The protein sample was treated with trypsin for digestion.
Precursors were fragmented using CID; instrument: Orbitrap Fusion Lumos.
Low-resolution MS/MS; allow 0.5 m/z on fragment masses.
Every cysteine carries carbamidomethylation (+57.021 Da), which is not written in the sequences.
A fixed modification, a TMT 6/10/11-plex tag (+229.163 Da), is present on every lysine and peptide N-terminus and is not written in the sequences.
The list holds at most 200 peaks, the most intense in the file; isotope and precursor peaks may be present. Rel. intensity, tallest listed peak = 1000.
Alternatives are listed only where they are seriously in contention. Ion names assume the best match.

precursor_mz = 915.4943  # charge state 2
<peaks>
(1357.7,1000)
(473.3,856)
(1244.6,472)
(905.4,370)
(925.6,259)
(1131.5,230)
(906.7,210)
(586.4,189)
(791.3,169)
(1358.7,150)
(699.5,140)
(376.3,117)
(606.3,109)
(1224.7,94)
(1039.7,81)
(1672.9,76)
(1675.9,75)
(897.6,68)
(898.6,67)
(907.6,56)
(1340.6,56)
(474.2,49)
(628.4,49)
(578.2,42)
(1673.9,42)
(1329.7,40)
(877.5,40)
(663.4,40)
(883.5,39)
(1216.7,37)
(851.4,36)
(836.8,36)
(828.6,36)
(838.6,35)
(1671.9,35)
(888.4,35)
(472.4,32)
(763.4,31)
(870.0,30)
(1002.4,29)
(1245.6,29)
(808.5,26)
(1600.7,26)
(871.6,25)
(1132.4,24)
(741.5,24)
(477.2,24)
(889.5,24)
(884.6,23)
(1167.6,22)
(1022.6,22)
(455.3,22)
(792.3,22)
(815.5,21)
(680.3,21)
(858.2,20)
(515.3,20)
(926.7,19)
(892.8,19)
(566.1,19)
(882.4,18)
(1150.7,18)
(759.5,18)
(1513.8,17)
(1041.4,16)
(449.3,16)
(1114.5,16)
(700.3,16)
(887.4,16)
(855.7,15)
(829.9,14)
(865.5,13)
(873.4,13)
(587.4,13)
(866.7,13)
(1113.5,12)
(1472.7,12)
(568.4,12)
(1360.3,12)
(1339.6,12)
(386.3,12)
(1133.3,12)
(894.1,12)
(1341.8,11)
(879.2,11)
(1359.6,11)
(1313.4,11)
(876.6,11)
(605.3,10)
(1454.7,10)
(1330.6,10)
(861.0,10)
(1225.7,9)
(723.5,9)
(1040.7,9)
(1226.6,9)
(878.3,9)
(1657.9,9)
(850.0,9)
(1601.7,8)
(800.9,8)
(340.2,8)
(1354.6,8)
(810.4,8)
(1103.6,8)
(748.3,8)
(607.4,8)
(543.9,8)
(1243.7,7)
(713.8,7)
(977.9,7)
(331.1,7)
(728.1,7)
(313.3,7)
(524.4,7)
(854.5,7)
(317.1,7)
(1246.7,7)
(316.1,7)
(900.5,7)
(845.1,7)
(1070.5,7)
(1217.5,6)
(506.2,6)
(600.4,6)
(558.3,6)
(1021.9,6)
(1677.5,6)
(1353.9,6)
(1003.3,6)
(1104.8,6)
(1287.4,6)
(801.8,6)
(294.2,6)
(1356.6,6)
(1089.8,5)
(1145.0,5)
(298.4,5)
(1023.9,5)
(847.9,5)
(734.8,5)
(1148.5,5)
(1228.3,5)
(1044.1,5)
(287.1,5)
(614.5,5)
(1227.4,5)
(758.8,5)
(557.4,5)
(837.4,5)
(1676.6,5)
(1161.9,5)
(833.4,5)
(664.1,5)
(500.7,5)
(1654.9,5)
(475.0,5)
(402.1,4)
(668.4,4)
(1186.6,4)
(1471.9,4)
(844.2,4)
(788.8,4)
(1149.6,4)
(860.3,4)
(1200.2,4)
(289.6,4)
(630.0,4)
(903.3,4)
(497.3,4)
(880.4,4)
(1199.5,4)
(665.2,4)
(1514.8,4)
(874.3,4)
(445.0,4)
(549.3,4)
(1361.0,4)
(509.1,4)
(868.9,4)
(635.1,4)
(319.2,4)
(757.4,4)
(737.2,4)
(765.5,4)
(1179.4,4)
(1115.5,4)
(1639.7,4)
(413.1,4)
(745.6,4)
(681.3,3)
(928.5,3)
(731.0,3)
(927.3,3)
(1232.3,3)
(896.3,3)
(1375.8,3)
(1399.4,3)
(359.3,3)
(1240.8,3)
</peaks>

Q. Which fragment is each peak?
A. 376.3 (y1), 473.3 (y2), 586.4 (y3), 699.5 (y4), 828.6 (y5), 925.6 (y6), 1039.7 (y7), 1167.6 (y8), 1224.7 (y9), 477.2 (b2), 606.3 (b3), 663.4 (b4), 791.3 (b5), 905.4 (b6), 1002.4 (b7), 1131.5 (b8), 1244.6 (b9), 1357.7 (b10), 455.3 (y2-H2O), 1022.6 (y7-NH3), 888.4 (b6-NH3), 1340.6 (b10-NH3), 578.2 (a3), 763.4 (a5), 877.5 (a6), 1216.7 (a9), 1329.7 (a10), 906.7 (prec-H2O^2+), 474.2 (y2 iso1), 587.4 (y3 iso1), 607.4 (b3 iso1), 792.3 (b5 iso1), 889.5 (b6-NH3 iso1), 926.7 (y6 iso1), 1003.3 (b7 iso1), 1040.7 (y7 iso1), 1132.4 (b8 iso1), 1225.7 (y9 iso1), 1245.6 (b9 iso1), 1341.8 (b10-NH3 iso1), 1358.7 (b10 iso1)

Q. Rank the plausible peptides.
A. SCEGQNPELLPK
Reliability: 99%

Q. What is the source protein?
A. Anillin (ANLN, Q9NQW6), residues 308 to 319.

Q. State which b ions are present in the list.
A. b2, b3, b4, b5, b6, b7, b8, b9 and b10.

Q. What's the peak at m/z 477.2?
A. m/z 477.2 is identified as b2, representing the first 2 residues (SC), charge 1+.